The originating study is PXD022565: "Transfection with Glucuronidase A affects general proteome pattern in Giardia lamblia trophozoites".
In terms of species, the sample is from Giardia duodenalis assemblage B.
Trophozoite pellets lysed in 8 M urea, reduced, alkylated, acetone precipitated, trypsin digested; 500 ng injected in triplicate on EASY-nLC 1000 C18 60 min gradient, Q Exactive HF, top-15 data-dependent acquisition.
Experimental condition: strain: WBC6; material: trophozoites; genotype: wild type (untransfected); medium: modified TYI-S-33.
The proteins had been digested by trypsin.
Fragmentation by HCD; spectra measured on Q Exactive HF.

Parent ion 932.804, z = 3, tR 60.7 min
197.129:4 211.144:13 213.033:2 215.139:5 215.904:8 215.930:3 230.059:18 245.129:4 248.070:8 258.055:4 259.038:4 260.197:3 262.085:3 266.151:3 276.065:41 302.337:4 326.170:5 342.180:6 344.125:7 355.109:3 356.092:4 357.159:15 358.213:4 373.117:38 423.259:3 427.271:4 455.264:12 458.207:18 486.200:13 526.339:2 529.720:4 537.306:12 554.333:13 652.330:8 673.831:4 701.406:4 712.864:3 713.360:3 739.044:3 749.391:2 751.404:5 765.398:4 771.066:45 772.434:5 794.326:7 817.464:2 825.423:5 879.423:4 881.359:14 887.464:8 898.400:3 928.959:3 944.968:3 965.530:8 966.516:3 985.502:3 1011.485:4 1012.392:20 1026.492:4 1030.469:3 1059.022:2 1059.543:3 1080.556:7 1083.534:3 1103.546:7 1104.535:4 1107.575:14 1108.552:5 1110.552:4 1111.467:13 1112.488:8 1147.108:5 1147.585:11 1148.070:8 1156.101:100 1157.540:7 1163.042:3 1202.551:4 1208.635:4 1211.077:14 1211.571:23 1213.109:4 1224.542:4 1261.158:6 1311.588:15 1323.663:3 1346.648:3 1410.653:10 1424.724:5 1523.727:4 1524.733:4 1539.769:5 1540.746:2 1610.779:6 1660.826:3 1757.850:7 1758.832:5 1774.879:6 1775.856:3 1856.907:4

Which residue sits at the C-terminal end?
It is lysine (K).

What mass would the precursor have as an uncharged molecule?
By the relation M = (m/z − 1.00728) × 3, M is 2795.390 Da.

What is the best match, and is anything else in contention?
C[+57.0215]DPLPPFIVFADTDKDTLVDNYLK (90%)

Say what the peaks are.
y(20)²⁺ = 1156.10; b(2) = 276.07; b(3) = 373.12; a(4) = 458.21; y(19)²⁺ = 1107.58; int(PPFIV) = 554.33; b(4) = 486.20; int(PL) = 211.14; y(4) = 537.31; int(LPPF) = 455.26; y(20)-NH3²⁺ = 1147.59; y(8) = 965.53; a(2) = 248.07; y(5) = 652.33; y(15) = 1757.85; y(9) = 1080.56; int(PPF) = 342.18; y(14) = 1610.78; y(22)²⁺ = 1261.16; int(TL) = 215.14; y(20)-H2O²⁺ = 1147.11; y(12) = 1424.72; y(6) = 751.40; int(DPL) = 326.17; y(13) = 1539.77; int(PPFIVF) = 701.41; y(16) = 1856.91; y(15)²⁺ = 879.42; int(PF) = 245.13; b(2)-H2O = 258.06; int(TL-H2O) = 197.13; y(10) = 1208.64; int(PFI) = 358.21; y(17)²⁺ = 985.50; y(2) = 260.20; y(3) = 423.26; y(16)²⁺ = 928.96; y(12)²⁺ 13C = 713.36; y(12)²⁺ = 712.86; y(11) = 1323.66; b(3)-H2O = 355.11